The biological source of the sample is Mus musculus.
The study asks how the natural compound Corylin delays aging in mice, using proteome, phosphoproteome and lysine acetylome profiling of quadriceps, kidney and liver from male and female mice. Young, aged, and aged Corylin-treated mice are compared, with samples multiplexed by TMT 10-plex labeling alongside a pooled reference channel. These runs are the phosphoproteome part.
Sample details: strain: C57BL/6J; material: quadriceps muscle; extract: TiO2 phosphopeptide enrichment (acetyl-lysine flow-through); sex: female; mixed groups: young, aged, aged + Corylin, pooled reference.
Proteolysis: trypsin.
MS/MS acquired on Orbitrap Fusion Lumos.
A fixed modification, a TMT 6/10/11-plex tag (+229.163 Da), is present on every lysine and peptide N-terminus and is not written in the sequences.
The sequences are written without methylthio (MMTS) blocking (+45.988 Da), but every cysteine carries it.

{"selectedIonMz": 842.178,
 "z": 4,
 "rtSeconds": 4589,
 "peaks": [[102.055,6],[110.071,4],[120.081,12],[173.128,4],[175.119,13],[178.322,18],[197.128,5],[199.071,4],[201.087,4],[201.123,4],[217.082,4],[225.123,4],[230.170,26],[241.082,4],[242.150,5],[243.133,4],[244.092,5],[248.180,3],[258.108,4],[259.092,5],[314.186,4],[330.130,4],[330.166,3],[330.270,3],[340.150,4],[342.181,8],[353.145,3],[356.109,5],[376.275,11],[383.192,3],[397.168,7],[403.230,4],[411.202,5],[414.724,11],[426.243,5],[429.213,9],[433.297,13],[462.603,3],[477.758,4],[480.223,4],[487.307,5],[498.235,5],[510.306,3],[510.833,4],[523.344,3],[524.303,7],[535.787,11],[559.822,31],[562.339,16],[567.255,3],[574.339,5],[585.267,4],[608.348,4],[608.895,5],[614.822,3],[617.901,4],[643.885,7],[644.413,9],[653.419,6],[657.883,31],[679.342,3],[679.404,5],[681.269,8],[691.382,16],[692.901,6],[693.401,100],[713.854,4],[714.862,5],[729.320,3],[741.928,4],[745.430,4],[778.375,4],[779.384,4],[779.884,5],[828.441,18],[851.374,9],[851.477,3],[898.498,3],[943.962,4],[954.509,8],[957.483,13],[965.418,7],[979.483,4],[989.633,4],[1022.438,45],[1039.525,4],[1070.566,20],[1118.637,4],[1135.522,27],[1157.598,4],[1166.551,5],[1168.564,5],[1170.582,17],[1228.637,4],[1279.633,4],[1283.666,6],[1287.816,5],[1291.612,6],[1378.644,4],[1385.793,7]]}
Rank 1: S[Phospho]PKPVAPVAPPFSSSSGVLGNGLCELDR [99%]
Chemical formula: C139[13C]8H240N35[15N]2O46PS2
Monoisotopic mass: 3364.6966 Da
Share of listed intensity explained: 51%
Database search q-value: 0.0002
Matched peaks:
175.119	y1
403.230	y3
681.269	y5
851.374	y7
965.418	y8
1022.438	y9
1135.522	y10
1291.612	y12
1378.644	y13
397.168	b1
851.477	b3
426.243	b3²⁺
524.303	b5²⁺
1118.637	b6
559.822	b6²⁺
608.348	b7²⁺
657.883	b8²⁺
1385.793	b9
693.401	b9²⁺
741.928	b10²⁺
510.833	b6-H3PO4²⁺
608.895	b8-H3PO4²⁺
1287.816	b9-H3PO4
644.413	b9-H3PO4²⁺
898.498	b13-H2O²⁺
197.128	internal PV
225.123	internal EL-H2O
243.133	internal EL
342.181	internal PPF
429.213	internal PPFS
102.055	immonium E
120.081	immonium F
230.170	intact tag